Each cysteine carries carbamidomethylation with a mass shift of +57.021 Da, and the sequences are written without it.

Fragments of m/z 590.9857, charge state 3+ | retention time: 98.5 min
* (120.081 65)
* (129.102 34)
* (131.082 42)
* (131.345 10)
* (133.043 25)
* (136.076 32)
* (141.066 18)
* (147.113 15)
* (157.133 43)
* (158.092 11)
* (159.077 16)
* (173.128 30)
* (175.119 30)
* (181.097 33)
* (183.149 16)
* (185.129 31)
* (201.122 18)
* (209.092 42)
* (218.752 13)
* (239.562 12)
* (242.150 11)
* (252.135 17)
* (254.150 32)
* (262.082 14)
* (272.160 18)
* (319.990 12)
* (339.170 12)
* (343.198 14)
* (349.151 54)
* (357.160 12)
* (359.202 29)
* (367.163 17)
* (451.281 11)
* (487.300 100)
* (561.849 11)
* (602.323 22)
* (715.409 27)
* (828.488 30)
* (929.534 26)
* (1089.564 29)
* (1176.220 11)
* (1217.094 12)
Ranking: {"EPASIAICTLLDKPSR": 0.99}
PTMs: only the fixed ones
Theoretical neutral mass: 1769.9346 Da
Bond coverage: 8 of 15
Protein: Hypoxanthine phosphoribosyltransferase (hpt, B4EU98)
Protein's organism: Proteus mirabilis
Order not fixed by the main ion series: E1-I7, P14-S15
Peak identities: 175.119 -> y1, 359.202 -> y3, 487.300 -> y4, 602.323 -> y5, 715.409 -> y6, 828.488 -> y7, 929.534 -> y8, 1089.564 -> y9, 158.092 -> y1-NH3, 209.092 -> b2-H2O, 367.163 -> b4-H2O, 254.150 -> internal ASI-H2O, 272.160 -> internal ASI, 343.198 -> internal ASIA, 133.043 -> imm. C(cam)

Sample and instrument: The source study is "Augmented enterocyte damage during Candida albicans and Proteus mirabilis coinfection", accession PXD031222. Species in the dataset: Candida albicans and Proteus mirabilis HI4320. Recorded for this sample: strain: HI4320; medium: KBM cell culture medium; treatment: none (unconditioned medium); time: 5 h. Protein cleavage by trypsin. These spectra were measured on Q Exactive HF.